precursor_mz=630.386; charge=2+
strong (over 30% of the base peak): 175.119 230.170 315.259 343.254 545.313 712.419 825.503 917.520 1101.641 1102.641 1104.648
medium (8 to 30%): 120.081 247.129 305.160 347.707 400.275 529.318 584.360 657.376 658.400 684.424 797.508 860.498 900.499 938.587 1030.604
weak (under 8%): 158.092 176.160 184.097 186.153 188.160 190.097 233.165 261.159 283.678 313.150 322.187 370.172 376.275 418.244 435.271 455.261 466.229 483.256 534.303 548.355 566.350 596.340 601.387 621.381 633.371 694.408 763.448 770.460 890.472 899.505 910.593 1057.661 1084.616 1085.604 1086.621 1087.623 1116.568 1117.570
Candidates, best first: {"(tmt)-IGPSQILFR": "secure, 99%"}
Modified residues: a TMT 6/10/11-plex tag on the N-terminus | Molecular formula: C56[13C]4H99N14[15N]O14 | Source protein: Myosin heavy chain-like, isoform B (Mhcl, Q8INC3) | Taxon: Drosophila melanogaster
Ions assigned:
175.119,y1
322.187,y2
435.271,y3
548.355,y4
763.448,y6
860.498,y7
917.520,y8
343.254,b1
400.275,b2
584.360,b4
712.419,b5
825.503,b6
938.587,b7
158.092,y1-NH3
305.160,y2-NH3
418.244,y3-NH3
899.505,y8-H2O
900.499,y8-NH3
566.350,b4-H2O
694.408,b5-H2O
315.259,a1
684.424,a5
797.508,a6
910.593,a7
621.381,prec-H2O 2+
233.165,LF-CO internal
261.159,LF internal
313.150,PSQ internal
370.172,GPSQ internal
120.081,immonium F
230.170,cleaved tag

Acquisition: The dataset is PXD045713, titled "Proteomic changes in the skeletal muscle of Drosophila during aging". Material from Drosophila melanogaster was analysed. The sample: run type: fraction series; strain: w1118; material: thorax (skeletal muscle), male; mixed conditions: age 1 week and 8 weeks; fraction: 11. Proteins were cut into peptides with trypsin. Run on Orbitrap Fusion, fragmented with HCD.